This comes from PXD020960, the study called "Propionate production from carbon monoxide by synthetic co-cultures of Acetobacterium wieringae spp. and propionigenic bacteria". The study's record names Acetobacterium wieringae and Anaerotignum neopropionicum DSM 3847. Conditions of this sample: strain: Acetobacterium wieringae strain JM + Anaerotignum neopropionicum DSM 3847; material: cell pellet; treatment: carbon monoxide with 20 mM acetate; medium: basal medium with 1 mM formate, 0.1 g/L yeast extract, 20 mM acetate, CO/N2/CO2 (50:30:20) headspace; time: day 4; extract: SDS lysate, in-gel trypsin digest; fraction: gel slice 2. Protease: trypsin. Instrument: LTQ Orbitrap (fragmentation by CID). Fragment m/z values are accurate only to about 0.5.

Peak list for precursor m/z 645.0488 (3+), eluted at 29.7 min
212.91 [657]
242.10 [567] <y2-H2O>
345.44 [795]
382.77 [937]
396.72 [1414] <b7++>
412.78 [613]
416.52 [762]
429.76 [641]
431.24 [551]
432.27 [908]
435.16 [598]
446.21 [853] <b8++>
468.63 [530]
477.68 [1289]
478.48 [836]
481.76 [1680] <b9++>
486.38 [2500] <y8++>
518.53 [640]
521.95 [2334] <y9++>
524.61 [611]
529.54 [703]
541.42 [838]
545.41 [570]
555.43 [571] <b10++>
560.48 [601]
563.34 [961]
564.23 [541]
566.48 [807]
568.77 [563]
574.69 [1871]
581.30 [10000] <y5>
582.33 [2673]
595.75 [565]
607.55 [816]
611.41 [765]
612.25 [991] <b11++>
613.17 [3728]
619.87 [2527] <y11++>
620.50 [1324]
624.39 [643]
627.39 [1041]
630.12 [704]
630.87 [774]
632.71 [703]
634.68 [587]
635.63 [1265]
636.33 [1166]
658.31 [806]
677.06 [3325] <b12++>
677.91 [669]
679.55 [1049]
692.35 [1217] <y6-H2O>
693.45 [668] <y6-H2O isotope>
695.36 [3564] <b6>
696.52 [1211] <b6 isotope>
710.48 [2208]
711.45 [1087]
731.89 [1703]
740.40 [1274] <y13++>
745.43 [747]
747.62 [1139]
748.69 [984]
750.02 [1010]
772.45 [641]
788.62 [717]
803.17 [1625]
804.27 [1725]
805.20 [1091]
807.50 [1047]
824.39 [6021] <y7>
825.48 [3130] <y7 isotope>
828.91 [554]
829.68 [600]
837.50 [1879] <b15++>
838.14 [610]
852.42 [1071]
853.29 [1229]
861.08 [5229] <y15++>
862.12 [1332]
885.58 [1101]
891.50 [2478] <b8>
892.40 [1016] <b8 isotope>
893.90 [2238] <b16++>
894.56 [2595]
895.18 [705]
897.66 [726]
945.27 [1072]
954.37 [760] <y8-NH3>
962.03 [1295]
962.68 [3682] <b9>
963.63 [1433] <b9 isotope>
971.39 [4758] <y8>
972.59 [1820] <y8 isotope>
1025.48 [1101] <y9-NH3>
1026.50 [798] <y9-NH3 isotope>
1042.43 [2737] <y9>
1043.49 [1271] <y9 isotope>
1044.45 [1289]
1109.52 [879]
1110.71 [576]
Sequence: LVLKQLPVAFNEPSHIK - 99%
Modified residues: none
Molecular formula: C91H149N23O23
Theoretical neutral mass: 1932.1197 Da
Error: +2.5 ppm
Cleavages seen: 11 of 16
Source protein: Iron-containing alcohol dehydrogenase (FXB42_01820, A0A5D0WWM4)
Residues: 221-237